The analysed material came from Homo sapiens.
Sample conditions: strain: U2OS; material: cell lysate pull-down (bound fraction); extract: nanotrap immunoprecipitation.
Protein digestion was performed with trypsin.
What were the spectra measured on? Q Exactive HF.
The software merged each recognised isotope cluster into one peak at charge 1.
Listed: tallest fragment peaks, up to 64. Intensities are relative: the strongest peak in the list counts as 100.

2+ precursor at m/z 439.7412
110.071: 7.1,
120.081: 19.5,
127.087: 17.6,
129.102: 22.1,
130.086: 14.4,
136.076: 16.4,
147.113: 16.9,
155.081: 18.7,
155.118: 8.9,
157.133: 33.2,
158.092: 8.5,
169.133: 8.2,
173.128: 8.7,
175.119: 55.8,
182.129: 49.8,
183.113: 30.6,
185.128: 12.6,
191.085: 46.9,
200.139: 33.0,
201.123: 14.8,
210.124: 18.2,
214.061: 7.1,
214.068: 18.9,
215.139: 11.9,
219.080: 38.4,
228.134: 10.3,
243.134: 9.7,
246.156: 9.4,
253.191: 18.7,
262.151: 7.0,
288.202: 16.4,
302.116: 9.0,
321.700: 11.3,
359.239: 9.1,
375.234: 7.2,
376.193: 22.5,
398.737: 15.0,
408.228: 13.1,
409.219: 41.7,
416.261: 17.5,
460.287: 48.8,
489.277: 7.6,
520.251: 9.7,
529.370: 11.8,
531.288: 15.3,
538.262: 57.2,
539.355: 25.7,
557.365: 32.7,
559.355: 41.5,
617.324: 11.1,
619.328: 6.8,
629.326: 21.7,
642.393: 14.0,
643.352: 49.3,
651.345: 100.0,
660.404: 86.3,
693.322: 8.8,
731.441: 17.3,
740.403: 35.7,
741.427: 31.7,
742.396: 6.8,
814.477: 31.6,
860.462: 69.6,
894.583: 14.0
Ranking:
#1 M[Oxidation]ATVTALR [firm, 99%]
Modifications: oxidation on M1
Calculated mass: 877.4691 Da
Error: -1.5 ppm
Explained intensity: 28%
Bond coverage: 7 of 7
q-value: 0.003
Neutral mass: 877.468 Da
Peptide ends: one end was not made by the enzyme
Stretches of unproven order: none
Matched peaks: 175.119 y1, 288.202 y2, 359.239 y3, 460.287 y4, 559.355 y5, 660.404 y6, 731.441 y7, 219.080 b2, 158.092 y1-NH3, 642.393 y6-H2O, 321.700 y6-H2O 2+, 155.081 b2-CH4SO, 302.116 b3-H2O, 191.085 a2